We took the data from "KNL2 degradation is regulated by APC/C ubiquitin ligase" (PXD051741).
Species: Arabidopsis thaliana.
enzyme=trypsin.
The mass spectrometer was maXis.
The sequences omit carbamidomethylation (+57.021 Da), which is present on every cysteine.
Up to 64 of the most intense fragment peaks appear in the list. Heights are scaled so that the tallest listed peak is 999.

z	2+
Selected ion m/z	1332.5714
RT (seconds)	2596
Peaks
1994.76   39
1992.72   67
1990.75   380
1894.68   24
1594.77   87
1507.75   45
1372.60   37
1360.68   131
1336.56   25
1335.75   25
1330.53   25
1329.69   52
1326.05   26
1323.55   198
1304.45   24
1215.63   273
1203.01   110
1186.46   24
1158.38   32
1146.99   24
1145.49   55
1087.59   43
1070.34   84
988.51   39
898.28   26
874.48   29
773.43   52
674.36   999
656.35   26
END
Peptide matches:
* VCN[Deamidated]SCFEGDSFGTDVNTVPSTIEK | 85%
PTMs: deamidation on N3
Monoisotopic mass: 2663.1367 Da
Error: -3.2 ppm
Matched intensity: 77%
Bond coverage: 10 of 23
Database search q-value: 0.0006
Order not shown by the fragments: V1-C2, S4-D9, G12-D14, P19-K24
Fragment ions:
656.35: y6-H2O
674.36: y6
773.43: y7
874.48: y8
988.51: y9
1070.34: b9
1087.59: y10
1145.49: y21++
1203.01: y22++
1304.45: b11
1323.55: prec-H2O++
1360.68: y13
1507.75: y14
1594.77: y15
1990.75: b18